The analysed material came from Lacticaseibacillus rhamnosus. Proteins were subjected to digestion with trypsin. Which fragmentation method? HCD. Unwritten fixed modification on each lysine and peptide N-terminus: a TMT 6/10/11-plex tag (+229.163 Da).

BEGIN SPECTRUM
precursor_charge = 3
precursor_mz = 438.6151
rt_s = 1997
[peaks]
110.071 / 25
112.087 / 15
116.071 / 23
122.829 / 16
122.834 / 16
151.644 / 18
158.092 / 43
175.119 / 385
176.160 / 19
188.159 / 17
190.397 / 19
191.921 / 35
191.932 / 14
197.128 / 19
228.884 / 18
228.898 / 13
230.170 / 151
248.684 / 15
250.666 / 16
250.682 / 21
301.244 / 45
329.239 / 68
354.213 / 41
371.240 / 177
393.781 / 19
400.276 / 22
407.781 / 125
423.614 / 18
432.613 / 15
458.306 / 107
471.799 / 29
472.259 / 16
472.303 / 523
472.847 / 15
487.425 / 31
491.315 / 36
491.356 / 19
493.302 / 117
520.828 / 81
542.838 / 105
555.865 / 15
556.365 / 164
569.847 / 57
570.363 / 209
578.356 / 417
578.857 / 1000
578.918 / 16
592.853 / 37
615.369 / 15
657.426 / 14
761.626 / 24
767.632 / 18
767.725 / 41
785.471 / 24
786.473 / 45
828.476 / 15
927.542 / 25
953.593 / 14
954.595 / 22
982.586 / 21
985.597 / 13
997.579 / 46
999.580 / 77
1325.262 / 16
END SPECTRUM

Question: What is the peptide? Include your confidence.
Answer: VAGKEPVR, probability 0.99

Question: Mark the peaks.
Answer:
m/z 175.119: y1
m/z 371.240: y3
m/z 985.597: y7
m/z 493.302: y7++
m/z 329.239: b1
m/z 400.276: b2
m/z 407.781: b4++
m/z 472.303: b5++
m/z 520.828: b6++
m/z 570.363: b7++
m/z 158.092: y1-NH3
m/z 354.213: y3-NH3
m/z 301.244: a1
m/z 432.613: precursor-H2O+++
m/z 615.369: internal AGKE
m/z 112.087: R-NH3 immonium
m/z 230.170: intact tag

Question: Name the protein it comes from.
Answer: 33 kDa chaperonin (hslO, A0AAP8LVA7), residues 221 to 228.